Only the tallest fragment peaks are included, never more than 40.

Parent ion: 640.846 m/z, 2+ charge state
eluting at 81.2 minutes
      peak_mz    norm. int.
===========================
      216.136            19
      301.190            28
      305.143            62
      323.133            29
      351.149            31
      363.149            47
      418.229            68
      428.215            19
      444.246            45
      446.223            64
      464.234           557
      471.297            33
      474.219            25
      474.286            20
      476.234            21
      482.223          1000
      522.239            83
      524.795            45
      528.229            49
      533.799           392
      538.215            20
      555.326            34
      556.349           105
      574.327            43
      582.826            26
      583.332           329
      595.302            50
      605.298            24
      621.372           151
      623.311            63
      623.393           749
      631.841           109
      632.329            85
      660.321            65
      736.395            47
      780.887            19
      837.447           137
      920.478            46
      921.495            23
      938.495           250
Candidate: DVKTTDGYLLR (confidence 99%)
Monoisotopic mass: 1279.6772 Da | Intensity explained: 36% | Bond coverage: 6 of 10 | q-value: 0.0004 | Protein: Small ribosomal subunit protein eS1 (RPS3A, P61247) | Position in protein: 126-136 | Stretches of unproven order: G7-R11
Assigned peaks: [(621.372, "y5"), (736.395, "y6"), (837.447, "y7"), (938.495, "y8"), (533.799, "y9²⁺"), (583.332, "y10²⁺"), (444.246, "b4"), (660.321, "b6"), (920.478, "y8-H2O"), (524.795, "y9-H2O²⁺"), (574.327, "y10-H2O²⁺"), (631.841, "p-H2O²⁺"), (632.329, "p-NH3²⁺"), (446.223, "KTTD internal")]

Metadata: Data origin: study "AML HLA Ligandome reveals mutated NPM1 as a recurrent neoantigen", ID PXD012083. The biological source of the sample is Homo sapiens. The samples were not digested with a protease. These are CID spectra.